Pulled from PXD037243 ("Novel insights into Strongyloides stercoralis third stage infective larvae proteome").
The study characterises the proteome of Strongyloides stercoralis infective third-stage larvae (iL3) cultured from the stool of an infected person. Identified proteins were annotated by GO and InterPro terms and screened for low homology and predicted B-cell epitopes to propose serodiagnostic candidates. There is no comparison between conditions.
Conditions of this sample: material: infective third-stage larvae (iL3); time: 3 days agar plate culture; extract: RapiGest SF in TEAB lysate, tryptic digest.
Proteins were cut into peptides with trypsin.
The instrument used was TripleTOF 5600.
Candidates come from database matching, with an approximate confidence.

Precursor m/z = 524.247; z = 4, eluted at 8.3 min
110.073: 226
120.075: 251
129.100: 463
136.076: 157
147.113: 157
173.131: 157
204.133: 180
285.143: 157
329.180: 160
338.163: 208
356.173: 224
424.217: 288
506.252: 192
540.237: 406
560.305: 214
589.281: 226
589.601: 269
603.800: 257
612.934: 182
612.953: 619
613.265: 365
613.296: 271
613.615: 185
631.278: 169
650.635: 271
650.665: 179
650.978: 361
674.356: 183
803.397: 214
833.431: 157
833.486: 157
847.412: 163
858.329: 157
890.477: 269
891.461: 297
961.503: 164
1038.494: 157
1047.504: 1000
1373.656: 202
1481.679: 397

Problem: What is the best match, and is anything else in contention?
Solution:
* GSIAFHC(cam)DGTSASDKENLGK 0.99

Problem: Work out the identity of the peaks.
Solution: imm(H) = 110.073; y1 = 147.113; y2 = 204.133; b4 = 329.180; internal AFH = 356.173; y15^3+ = 540.237; y5 = 560.305; y12^2+ = 603.800; y17^3+ = 612.953; y18^3+ = 650.635; y9 = 961.503; y14 = 1481.679